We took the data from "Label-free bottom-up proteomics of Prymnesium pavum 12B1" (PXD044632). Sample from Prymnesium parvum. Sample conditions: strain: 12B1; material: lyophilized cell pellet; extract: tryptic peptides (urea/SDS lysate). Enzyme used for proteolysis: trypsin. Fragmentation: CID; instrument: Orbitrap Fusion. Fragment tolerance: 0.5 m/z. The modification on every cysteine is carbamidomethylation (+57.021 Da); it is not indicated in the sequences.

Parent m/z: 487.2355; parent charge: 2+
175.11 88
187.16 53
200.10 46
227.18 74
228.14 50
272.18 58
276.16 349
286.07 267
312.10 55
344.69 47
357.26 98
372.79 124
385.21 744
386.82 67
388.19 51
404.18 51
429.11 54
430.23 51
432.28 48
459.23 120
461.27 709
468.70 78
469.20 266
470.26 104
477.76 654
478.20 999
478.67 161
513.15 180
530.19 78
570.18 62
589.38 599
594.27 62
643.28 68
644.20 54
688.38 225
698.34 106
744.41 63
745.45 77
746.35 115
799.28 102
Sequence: [Formyl]-AGEVQGQTR, probability 90%
Mods: formylation on the N-terminus | Elemental formula: C38H64N14O16 | Calculated mass: 972.4625 Da | Precursor mass error: -6.2 ppm | Bond coverage: 6 of 8 | Source protein: Tr-type G domain-containing protein (AB1Y20_019518, A0AB34JRC3) | Taxon: Prymnesium parvum | Stretches of unproven order: A1-E3
Fragment annotation:
* 175.11 = y1 +R
* 276.16 = y2 +T
* 404.18 = y3 +Q
* 461.27 = y4 +G
* 589.38 = y5 +Q
* 688.38 = y6 +V
* 344.69 = y6(2+)
* 286.07 = b3 +[Formyl]-AGE
* 385.21 = b4 +V
* 513.15 = b5 +Q
* 570.18 = b6 +G
* 698.34 = b7 +Q
* 799.28 = b8 +T
* 478.20 = precursor-H2O(2+)